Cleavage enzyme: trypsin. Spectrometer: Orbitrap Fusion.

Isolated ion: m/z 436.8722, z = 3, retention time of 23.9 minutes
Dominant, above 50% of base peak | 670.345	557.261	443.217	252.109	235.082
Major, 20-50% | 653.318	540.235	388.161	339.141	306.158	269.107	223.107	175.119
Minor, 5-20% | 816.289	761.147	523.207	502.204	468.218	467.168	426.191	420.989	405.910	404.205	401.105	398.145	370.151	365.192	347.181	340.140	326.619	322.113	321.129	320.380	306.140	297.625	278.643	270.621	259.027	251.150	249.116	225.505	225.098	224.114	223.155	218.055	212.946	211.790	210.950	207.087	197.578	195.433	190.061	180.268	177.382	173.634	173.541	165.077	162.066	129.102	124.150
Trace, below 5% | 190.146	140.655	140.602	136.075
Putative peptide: NHSYHLNHMR
Confidence: very strong
Could also be: none close
Formula: C55H81N21O15S
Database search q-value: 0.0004
Fragment matches: y4 557.26; b2-17 235.08; y5 670.35; b2 252.11; y3 443.22; y1 175.12; y4-17 540.24; y2 306.16; internal HSY 388.16; y5-17 653.32; b3 339.14; internal HM 269.11; internal HSY-18 370.15; y6^2 404.21; internal HS-18 207.09; b3-17 322.11; internal HLN 365.19; internal HS 225.10; internal HL-28 223.16; b3-18 321.13; y4-17^2 270.62; y3-17 426.19; internal HL 251.15; b4 502.20; a2 224.11; imm. Y 136.08